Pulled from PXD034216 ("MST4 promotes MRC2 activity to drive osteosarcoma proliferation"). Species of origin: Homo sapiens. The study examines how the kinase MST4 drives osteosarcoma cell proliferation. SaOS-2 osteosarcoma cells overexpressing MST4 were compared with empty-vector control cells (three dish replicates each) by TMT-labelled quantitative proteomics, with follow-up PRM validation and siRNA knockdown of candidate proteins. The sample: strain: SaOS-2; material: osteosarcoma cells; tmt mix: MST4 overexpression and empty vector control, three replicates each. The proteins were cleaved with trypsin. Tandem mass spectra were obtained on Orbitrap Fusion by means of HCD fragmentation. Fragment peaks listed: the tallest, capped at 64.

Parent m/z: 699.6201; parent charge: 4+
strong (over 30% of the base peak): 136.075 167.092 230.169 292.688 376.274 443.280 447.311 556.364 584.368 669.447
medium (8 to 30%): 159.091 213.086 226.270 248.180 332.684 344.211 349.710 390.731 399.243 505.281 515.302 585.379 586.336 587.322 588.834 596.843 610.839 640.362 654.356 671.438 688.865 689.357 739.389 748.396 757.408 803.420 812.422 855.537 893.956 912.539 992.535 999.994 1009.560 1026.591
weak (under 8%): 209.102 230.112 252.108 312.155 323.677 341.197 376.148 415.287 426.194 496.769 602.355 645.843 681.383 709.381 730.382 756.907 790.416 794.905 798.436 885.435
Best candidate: (+229.16)-NVIIWGNH(+57.02)SSTQYPDVNHAK(+229.16)
Confidence: fairly high, 90%
Competing matches: nothing close
Mods: a TMT 6/10/11-plex tag on the N-terminus, carbamidomethylation on H8 and a TMT 6/10/11-plex tag on K20
Precursor mass error: -1.6 ppm
Explained intensity: 74%
Bonds covered: 16 of 19
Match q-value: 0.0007
Organism: Homo sapiens
Observed mass: 2794.451 Da
Residues the ladder does not order: W5-G6, S10-T11, P14-D15
Ion assignments: {"136.08": "imm(Y)", "159.09": "imm(W)", "209.10": "int. HA", "213.09": "int. PD", "230.11": "int. TQ", "230.17": "cleaved tag", "252.11": "int. NH", "292.69": "y3++", "312.16": "int. PDV", "341.20": "y4-NH3++", "344.21": "b1", "349.71": "y4++", "376.15": "int. YPD", "376.27": "y1", "390.73": "y5-NH3++", "399.24": "y5++", "415.29": "a2", "426.19": "int. PDVN", "443.28": "b2", "447.31": "y2", "496.77": "y7-NH3++", "505.28": "y7++", "556.36": "b3", "584.37": "y3", "610.84": "b8++", "645.84": "b9-NH3++", "654.36": "b9++", "669.45": "b4", "681.38": "y4-NH3", "688.87": "b10-H2O++", "689.36": "b10-NH3++", "739.39": "b11-H2O++", "748.40": "b11++", "803.42": "b12-H2O++", "812.42": "b12++", "885.44": "y13++", "893.96": "b13++", "912.54": "b6", "992.54": "y7-NH3", "999.99": "b15++", "1009.56": "y7", "1026.59": "b7"}